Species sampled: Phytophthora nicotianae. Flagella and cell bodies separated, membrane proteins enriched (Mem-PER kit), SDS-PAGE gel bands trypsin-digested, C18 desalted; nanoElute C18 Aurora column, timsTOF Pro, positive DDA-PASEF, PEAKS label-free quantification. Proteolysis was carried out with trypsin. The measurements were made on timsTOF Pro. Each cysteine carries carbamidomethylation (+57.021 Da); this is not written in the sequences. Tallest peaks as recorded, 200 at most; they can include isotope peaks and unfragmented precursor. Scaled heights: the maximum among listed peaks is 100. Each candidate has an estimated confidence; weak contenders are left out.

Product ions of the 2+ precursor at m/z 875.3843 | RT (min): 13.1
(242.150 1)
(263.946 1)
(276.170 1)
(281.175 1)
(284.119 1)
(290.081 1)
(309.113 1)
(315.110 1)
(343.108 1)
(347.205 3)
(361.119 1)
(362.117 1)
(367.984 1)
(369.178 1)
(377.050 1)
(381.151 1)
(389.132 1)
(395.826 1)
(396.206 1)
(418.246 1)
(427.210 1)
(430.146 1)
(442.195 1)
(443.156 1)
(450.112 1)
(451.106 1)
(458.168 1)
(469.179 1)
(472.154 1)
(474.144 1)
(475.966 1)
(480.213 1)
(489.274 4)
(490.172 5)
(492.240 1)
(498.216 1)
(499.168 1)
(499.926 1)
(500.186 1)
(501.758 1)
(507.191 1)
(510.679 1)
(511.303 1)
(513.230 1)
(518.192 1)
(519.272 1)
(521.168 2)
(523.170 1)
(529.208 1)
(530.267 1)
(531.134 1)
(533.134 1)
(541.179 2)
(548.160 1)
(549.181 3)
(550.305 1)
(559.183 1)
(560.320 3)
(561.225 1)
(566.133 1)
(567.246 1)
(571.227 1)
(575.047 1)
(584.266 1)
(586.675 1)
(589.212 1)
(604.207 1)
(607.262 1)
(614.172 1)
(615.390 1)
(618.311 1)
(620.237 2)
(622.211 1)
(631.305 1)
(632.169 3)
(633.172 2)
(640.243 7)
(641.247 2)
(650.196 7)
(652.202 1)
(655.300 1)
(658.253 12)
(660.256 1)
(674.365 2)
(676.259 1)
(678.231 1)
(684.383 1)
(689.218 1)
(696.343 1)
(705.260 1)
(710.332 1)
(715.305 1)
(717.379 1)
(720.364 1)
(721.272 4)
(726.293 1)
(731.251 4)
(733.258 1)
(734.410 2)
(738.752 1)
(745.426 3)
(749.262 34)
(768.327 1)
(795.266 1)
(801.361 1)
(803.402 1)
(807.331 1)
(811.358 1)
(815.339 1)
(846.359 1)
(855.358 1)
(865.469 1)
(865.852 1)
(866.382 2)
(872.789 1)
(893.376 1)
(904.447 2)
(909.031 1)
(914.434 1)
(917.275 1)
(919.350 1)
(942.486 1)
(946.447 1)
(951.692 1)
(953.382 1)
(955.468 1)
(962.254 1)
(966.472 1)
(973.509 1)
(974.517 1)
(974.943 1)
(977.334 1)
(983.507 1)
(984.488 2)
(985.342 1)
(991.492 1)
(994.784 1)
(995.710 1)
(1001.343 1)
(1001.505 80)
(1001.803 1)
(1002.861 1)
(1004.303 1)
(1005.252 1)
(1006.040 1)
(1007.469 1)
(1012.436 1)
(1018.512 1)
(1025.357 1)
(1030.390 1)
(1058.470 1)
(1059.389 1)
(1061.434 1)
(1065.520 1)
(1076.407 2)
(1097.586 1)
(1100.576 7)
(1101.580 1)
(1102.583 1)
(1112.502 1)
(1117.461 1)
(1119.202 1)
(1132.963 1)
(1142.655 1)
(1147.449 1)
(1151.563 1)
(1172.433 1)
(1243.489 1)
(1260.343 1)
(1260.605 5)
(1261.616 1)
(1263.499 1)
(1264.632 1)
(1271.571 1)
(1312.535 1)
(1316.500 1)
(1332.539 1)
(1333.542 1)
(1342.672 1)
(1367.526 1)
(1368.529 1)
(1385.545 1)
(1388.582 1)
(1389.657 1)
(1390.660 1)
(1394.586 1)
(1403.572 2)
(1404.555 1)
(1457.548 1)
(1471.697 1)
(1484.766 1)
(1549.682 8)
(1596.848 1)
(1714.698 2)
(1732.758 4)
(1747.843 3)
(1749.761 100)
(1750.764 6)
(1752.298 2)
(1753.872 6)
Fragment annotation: 276.170 -> y2, 290.081 -> int CE, 343.108 -> b3-18, 347.205 -> y3, 361.119 -> b3, 418.246 -> y4, 442.195 -> int PTEN, 450.112 -> int CEC, 472.154 -> b4-18, 489.274 -> y5, 513.230 -> int PTENA, 549.181 -> int CECV, 560.320 -> y6, 584.266 -> int PTENAA, 650.196 -> b5, 674.365 -> y7, 721.272 -> a6, 731.251 -> b6-18, 749.262 -> b6, 803.402 -> y8, 866.382 -> precursor-18(2+), 904.447 -> y9, 983.507 -> y10-18, 984.488 -> y10-17, 1001.505 -> y10, 1076.407 -> b9, 1100.576 -> y11, 1101.580 -> y11 iso1, 1102.583 -> y11 iso2, 1172.433 -> b10-18, 1243.489 -> b11-18, 1260.605 -> y12, 1261.616 -> y12 iso1, 1332.539 -> b12, 1333.542 -> b12 iso1, 1385.545 -> b13-18, 1389.657 -> y13, 1390.660 -> y13 iso1, 1403.572 -> b13, 1549.682 -> y14, 1749.761 -> precursor, 1750.764 -> precursor iso1
Proposed peptide: EACECVPTENAAAATR
Posterior probability: 0.99
Elemental formula: C68H112N22O28S2
Monoisotopic mass: 1748.7458 Da
Error: +4.7 ppm
Matched intensity: 71%
Backbone bonds with an ion: 13 of 15
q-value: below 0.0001